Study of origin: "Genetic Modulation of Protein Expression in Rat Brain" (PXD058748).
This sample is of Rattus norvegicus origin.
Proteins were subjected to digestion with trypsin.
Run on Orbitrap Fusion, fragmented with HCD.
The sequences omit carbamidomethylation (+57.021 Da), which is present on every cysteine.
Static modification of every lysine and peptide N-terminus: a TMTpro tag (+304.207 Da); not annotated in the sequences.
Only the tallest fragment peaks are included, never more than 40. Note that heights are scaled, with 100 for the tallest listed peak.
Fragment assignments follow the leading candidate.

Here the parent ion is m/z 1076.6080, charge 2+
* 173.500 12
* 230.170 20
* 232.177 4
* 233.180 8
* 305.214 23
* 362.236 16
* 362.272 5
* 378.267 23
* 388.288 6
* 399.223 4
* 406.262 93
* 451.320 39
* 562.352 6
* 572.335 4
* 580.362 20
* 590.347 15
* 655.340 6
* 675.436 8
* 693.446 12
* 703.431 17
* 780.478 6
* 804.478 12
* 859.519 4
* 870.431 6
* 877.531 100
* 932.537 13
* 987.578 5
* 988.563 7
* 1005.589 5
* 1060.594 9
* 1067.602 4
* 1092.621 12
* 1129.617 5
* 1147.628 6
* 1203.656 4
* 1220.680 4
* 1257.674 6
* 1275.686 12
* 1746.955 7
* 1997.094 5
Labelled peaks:
| m/z | ion |
|---|---|
| 451.32 | y1 +K |
| 580.36 | y2 +E |
| 693.45 | y3 +L |
| 780.48 | y4 +S |
| 877.53 | y5 +P |
| 1005.59 | y6 +Q |
| 1092.62 | y7 +S |
| 1220.68 | y8 +Q |
| 1746.96 | y13 |
| 406.26 | b1 +T |
| 590.35 | b3 +PS |
| 703.43 | b4 +L |
| 804.48 | b5 +T |
| 932.54 | b6 +Q |
| 1060.59 | b7 +Q |
| 1147.63 | b8 +S |
| 1275.69 | b9 +Q |
| 675.44 | y3-18 |
| 859.52 | y5-18 |
| 987.58 | y6-18 |
| 988.56 | y6-17 |
| 1203.66 | y8-17 |
| 572.34 | b3-18 |
| 1129.62 | b8-18 |
| 1257.67 | b9-18 |
| 378.27 | a1 |
| 562.35 | a3 |
| 1067.60 | p-18^2+ |
| 399.22 | internal PSLT |
| 655.34 | internal PSLTQQ |
| 305.21 | cleaved tag |
Call: TPSLTQQSQPSLEK
Certainty: confident
PTMs: only the fixed ones
Chemical formula: C81[13C]14H160N20[15N]4O31
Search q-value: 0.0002
Residues the ladder does not order: P2-S3